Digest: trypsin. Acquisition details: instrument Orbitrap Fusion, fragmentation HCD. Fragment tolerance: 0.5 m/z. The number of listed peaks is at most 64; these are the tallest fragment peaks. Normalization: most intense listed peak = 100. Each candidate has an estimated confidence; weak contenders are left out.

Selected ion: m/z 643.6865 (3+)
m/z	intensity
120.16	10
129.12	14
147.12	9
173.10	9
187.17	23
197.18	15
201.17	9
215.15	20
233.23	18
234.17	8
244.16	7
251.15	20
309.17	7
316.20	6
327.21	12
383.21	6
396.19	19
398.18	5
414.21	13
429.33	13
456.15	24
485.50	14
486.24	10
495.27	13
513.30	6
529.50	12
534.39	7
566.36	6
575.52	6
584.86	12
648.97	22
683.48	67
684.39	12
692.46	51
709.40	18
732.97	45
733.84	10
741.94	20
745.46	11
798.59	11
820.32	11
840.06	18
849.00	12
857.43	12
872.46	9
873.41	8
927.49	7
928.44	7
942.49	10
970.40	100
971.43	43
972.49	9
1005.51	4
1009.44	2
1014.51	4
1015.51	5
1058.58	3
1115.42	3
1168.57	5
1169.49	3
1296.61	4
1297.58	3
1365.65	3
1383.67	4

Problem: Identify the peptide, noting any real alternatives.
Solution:
#1 LHTYRDAIPTQSVLTIT (0.99)

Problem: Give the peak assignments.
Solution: {"120.16": "y1", "215.15": "y2-18", "233.23": "y2", "251.15": "b2", "316.20": "y3-18", "429.33": "b7^2 or y4-18", "486.24": "b8^2", "495.27": "b13^3", "534.39": "b9^2", "566.36": "b15^3", "584.86": "b10^2", "648.97": "b11^2", "683.48": "b12-18^2", "692.46": "b12^2", "732.97": "b13-18^2", "741.94": "b13^2", "798.59": "b14^2", "840.06": "y15^2 or b15-18^2", "849.00": "b15^2", "857.43": "b7", "942.49": "y9-17 or a8", "970.40": "b8", "971.43": "b8 M+1", "1168.57": "b10", "1169.49": "b10 M+1", "1296.61": "b11", "1297.58": "b11 M+1", "1365.65": "b12-18", "1383.67": "b12"}

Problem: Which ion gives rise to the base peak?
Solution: The signal at m/z 970.40 is annotated b8: the first 8 residues (LHTYRDAI), charge 1+.